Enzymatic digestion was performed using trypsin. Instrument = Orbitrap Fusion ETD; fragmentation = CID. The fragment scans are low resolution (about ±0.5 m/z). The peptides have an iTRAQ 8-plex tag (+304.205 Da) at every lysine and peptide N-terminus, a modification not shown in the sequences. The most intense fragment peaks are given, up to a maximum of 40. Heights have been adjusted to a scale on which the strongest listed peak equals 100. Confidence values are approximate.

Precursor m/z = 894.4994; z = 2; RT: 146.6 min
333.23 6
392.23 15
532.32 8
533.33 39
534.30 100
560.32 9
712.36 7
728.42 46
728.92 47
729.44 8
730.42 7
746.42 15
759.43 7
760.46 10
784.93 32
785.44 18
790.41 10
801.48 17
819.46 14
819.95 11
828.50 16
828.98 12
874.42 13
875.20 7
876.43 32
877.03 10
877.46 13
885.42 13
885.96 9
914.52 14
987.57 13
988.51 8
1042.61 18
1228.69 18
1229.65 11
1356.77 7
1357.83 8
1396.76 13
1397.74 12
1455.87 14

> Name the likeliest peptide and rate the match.
  SPAQILQWQVLSN - 0.99

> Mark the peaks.
333.23 is y3 +LSN; 746.42 is y6 +WQV; 874.42 is y7 +Q; 987.57 is y8 +L; 1396.76 is y12; 392.23 is b1 +S; 801.48 is b5; 914.52 is b6 +L; 1042.61 is b7 +Q; 1356.77 is b9 +WQ; 1455.87 is b10 +V; 532.32 is a3; 560.32 is y5 or b3; 1228.69 is y10 or b8; 885.42 is parent-H2O^2; 988.51 is y8 isotope; 1397.74 is y12 isotope